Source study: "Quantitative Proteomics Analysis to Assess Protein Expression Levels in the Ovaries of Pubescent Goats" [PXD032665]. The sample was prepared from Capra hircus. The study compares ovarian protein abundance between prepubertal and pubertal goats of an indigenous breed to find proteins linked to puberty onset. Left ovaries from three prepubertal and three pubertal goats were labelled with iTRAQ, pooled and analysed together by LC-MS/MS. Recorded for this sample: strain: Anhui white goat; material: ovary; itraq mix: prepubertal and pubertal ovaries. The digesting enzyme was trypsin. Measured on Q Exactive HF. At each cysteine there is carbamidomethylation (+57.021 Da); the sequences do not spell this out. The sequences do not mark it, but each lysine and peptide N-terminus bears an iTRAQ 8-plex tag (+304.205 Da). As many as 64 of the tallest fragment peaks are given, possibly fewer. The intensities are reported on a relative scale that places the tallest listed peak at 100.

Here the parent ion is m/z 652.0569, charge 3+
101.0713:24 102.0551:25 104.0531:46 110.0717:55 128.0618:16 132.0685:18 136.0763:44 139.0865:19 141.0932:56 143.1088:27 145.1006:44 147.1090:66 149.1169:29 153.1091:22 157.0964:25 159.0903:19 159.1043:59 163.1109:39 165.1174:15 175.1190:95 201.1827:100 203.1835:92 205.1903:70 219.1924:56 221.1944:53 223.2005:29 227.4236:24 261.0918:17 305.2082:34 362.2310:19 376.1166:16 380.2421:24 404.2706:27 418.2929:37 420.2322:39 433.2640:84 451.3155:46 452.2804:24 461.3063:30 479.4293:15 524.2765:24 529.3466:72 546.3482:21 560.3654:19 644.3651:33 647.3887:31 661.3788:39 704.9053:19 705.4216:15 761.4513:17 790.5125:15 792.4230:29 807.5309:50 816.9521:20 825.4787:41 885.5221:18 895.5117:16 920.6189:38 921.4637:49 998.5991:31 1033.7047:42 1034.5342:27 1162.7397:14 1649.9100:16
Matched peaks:
175.1190,y1
807.5309,y4
404.2706,y4++
920.6189,y5
1033.7047,y6
1162.7397,y7
647.3887,y8++
704.9053,y9++
761.4513,y10++
433.2640,b1
546.3482,b2
661.3788,b3
792.4230,b4
921.4637,b5
1034.5342,b6
790.5125,y4-NH3
644.3651,b3-NH3
376.1166,internal-DME
101.0713,imm(Q)
102.0551,imm(E)
104.0531,imm(M)
First choice: QLDMELISLKR
Assignment confidence: almost certain, 99%
Runners-up: n/a
Modified residues: only the fixed ones
Formula: C72[13C]14H152N22[15N]2O24S
Monoisotopic mass: 1953.1542 Da
Error: -2.7 ppm
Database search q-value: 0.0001
Measured neutral mass: 1953.149 Da